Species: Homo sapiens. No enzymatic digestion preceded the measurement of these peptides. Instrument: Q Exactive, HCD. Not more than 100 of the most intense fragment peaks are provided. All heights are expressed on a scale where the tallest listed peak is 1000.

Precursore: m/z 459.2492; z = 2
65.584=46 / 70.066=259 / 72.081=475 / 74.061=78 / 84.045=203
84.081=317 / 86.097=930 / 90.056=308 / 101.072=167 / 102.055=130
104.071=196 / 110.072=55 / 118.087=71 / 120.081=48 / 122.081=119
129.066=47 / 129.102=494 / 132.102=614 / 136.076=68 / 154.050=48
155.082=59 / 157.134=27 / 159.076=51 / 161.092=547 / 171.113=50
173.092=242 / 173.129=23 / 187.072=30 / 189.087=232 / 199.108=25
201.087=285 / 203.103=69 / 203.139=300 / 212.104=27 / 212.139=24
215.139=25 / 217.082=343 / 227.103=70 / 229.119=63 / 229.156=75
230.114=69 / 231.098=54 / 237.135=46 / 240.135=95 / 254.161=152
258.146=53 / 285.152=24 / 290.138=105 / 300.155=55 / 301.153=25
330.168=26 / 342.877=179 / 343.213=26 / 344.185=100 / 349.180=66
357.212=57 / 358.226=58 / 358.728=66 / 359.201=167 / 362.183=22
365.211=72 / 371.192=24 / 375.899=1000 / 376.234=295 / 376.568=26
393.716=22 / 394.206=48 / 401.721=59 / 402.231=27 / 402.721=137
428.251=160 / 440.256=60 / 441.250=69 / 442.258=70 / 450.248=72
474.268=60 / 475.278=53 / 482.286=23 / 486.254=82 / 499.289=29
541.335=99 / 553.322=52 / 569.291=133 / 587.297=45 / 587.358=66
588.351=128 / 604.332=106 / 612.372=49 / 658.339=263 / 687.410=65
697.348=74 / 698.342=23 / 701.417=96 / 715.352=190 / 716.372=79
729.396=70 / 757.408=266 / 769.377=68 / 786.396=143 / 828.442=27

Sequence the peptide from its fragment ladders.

The precursor's neutral mass is 916.484 Da, given m/z 459.2492 and charge 2+.

Take a proton (1.007) as the start and read the b series from the N-terminus:
b2 258.146: +257.139 = maybe E + K, or R + T; order not shown
b3 357.212: +99.066 = V
b4 486.254: +129.042 = E
b5 587.297: +101.043 = T
b6 715.352: +128.055 = Q
b7 786.396: +71.044 = A
Last b ion to whole peptide (MH+, less water): 113.08 = L/I

The steps fix [gap 257.139]VETQAL, where a mass stands for residues that they leave open. I and L are not distinguished.

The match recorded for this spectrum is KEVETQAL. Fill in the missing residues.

The gap of 257.139 is KE, calculated 257.138.
The whole peptide comes to 916.487 Da, against 916.484 measured.

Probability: 99%
Assigned peaks: 86.10 is imm L/I; 132.10 is y1; 72.08 is imm V; 84.08 is imm K-17; 203.14 is y2; 84.05 is imm E-18; 715.35 is b6; 101.07 is imm Q; 786.40 is b7; 569.29 is b5-18; 102.06 is imm E; 240.14 is b2-18; 486.25 is b4; 74.06 is imm T; 697.35 is b6-18; 450.25 is precursor-18^2; 769.38 is b7-17; 349.18 is b6-18^2; 357.21 is b3; 258.15 is b2; 587.30 is b5; 330.17 is internal VET; 285.15 is b5-18^2; 698.34 is b6-17